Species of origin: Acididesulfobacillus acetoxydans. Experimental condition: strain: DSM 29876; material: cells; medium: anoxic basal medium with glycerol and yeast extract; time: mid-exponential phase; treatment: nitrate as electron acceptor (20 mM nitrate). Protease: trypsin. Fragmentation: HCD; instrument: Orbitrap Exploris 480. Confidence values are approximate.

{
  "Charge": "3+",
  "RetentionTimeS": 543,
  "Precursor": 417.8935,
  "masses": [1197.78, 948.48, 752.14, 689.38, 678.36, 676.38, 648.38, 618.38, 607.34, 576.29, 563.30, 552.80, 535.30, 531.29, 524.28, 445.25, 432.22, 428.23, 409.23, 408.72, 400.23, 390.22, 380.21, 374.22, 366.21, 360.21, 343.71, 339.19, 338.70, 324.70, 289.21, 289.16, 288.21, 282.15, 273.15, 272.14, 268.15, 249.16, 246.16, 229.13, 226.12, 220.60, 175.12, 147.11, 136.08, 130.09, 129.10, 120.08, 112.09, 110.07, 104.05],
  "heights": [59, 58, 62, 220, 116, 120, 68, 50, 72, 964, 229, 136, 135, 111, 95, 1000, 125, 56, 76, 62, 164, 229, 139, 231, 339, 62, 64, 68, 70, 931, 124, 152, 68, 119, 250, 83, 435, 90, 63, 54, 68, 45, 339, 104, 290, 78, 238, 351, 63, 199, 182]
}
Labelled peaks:
175.12,y1 +R
246.16,y2 +A
374.22,y3 +Q
445.25,y4 +A
576.29,y5 +M
689.38,y6 +L
272.14,b2 +RD
400.23,b3 +K
563.30,b4 +Y
282.15,b4++
676.38,b5 +L
338.70,b5++
229.13,y2-NH3
428.23,y4-NH3
273.15,b4-H2O++
535.30,a4
648.38,a5
104.05,imm M
112.09,imm R-NH3
136.08,imm Y
Top candidate: RDKYLMAQAR
Certainty: 0.99
Modified residues: none
Molecular formula: C53H90N18O15S
Error: +2.6 ppm
Cleavages seen: 8 of 9
Protein match: alanine--glyoxylate transaminase (DEACI_1374, A0A8S0XBC2)
Species: Acididesulfobacillus acetoxydans
Neutral mass: 1250.659 Da
Residues whose order the peaks leave open: R1-D2